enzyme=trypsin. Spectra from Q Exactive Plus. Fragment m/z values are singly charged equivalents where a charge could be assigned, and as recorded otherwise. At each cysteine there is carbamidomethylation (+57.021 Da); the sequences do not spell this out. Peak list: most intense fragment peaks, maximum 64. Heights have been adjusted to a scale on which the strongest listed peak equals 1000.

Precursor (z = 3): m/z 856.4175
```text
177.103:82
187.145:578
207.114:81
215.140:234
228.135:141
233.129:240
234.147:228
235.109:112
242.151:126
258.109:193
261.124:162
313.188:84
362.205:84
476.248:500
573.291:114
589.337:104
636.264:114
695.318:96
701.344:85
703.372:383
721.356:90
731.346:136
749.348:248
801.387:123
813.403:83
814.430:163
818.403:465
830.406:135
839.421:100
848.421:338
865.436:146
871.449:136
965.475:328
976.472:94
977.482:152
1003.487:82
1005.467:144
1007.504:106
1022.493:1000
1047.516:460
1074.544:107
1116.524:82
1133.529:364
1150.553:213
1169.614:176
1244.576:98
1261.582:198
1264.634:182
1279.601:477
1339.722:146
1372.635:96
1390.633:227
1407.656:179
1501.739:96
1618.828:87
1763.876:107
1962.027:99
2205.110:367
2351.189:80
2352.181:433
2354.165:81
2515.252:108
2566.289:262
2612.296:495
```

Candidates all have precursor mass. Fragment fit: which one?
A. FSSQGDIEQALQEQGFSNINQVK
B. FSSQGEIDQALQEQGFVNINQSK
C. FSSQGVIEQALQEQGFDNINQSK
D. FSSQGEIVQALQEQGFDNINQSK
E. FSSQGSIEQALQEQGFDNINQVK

(D)

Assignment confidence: almost certain, 99%
Fragment matches: 207.11 (a2); 228.14 (VQ internal); 234.15 (y2); 235.11 (b2); 242.15 (LQ internal); 258.11 (QE internal); 313.19 (QAL internal); 362.21 (y3); 476.25 (y4); 589.34 (y5); 636.26 (b6); 703.37 (y6); 721.36 (a7); 731.35 (b7-H2O); 749.35 (b7); 818.40 (y7); 830.41 (b8-H2O); 848.42 (b8); 965.48 (y8); 976.47 (b9); 1005.47 (y9-NH3); 1022.49 (y9); 1047.52 (b10); 1133.53 (y10-NH3); 1150.55 (y10); 1261.58 (y11-H2O); 1279.60 (y11); 1390.63 (y12-NH3); 1407.66 (y12)